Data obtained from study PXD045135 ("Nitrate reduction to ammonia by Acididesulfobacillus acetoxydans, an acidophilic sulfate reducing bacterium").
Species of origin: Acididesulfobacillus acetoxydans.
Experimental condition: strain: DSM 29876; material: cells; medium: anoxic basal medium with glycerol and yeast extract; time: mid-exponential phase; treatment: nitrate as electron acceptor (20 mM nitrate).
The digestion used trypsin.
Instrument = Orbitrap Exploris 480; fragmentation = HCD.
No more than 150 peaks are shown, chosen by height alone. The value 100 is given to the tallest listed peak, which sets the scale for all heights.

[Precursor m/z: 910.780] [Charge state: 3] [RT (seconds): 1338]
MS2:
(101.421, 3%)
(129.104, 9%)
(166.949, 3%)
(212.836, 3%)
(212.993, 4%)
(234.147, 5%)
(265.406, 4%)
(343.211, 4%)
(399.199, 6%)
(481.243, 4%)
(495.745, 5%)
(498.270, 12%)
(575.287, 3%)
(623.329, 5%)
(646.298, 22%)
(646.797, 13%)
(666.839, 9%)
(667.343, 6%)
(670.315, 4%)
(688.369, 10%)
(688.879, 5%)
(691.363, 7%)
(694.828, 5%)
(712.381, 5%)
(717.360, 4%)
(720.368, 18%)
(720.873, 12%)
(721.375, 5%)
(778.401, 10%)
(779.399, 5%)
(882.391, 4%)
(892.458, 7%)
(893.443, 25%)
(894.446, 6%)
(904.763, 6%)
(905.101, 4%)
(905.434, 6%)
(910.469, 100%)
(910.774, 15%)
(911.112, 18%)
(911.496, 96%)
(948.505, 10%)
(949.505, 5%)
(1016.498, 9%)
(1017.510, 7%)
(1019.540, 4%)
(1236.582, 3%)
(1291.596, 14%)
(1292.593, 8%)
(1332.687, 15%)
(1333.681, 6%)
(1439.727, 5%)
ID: AAAGQVPTAAEEAETPSEAGISGETGISK isolated at M+1 [strong, 90%]
PTMs: none
Elemental formula: C113H185N31O47
Calculated mass: 2728.3039 Da
Share of listed intensity explained: 23%
Precursor neutral mass: 2729.318 Da (M+1 peak)
Assigned peaks:
129.104 → y1-18
234.147 → y2
399.199 → b5
481.243 → b6-17
498.270 → b6
666.839 → y14^2
667.343 → y14^2+i
691.363 → y7
717.360 → y15^2
778.401 → y8
779.399 → y8+i
904.763 → precursor-17^3
905.101 → precursor-17^3+i
905.434 → precursor-17^3+2i
948.505 → y10
949.505 → y10+i
1019.540 → y11
1332.687 → y14
1333.681 → y14+i